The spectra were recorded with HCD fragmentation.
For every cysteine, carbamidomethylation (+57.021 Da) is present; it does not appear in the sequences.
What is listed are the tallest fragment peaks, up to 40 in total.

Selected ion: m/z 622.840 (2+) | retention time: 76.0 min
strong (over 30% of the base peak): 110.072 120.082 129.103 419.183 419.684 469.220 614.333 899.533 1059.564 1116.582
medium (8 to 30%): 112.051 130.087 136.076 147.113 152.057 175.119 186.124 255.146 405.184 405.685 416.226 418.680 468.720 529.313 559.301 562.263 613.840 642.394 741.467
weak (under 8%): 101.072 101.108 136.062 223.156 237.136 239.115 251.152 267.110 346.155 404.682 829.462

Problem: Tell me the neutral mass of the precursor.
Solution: First m/z − 1.00728, then × 2: 1243.665 Da.

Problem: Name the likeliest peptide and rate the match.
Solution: KGCGTVLLSGPR
Match confidence: secure

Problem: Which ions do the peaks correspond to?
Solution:
- 1116.582: y(11)
- 899.533: y(9)
- 1059.564: y(10)
- 614.333: parent-NH3^2+
- 642.394: y(6)
- 613.840: parent-H2O^2+
- 529.313: y(5)
- 175.119: y(1)
- 255.146: y(2)-NH3
- 741.467: y(7)
- 186.124: b(2)
- 416.226: y(4)
- 829.462: b(8)
- 101.108: a(1)
- 346.155: b(3)

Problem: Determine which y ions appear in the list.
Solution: y1, y4, y5, y6, y7, y9, y10 and y11.

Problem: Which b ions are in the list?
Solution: b2, b3 and b8.

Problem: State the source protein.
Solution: Large ribosomal subunit protein eL18 (RPL18, Q07020), residues 132 to 143.